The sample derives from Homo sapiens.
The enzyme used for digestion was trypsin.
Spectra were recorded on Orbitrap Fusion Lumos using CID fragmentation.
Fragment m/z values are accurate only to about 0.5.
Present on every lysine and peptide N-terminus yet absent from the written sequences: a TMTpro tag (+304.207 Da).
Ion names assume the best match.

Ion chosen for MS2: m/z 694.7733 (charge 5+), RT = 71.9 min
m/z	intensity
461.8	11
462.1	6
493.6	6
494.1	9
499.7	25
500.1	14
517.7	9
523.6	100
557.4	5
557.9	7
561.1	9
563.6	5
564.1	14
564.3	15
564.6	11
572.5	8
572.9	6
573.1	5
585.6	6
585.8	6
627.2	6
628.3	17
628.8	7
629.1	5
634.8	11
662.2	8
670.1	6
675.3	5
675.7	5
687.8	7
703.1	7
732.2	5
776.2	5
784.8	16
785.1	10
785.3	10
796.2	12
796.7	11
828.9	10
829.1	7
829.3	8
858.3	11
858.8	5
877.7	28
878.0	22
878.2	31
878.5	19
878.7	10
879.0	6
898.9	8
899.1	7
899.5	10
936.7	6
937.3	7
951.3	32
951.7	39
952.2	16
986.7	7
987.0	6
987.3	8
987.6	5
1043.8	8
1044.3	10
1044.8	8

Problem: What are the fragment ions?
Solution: {"561.1": "y4", "662.2": "y5 +T", "796.7": "y13++", "878.2": "y14++ +Y", "951.7": "y15++ +F", "634.8": "y15+++", "987.0": "y16++ +A", "1044.3": "y17++ +N", "500.1": "b3++ +FNK", "564.3": "b4++ +E", "785.1": "b8++", "899.5": "b17+++"}

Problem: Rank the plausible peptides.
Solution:
1) FNKEQQNAFYEILHLPNLTEEQR	0.99

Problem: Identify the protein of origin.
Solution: Immunoglobulin G-binding protein A (spa, P38507, Staphylococcus aureus), residues 274 to 296.

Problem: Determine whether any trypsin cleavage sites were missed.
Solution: Cleavage did not occur after K3; the total is 1.

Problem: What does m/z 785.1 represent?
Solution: m/z 785.1 is labelled b8++, which refers to the first 8 residues (FNKEQQNA), charge 2+.

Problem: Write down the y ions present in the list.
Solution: y4, y5, y13, y14, y15, y16 and y17.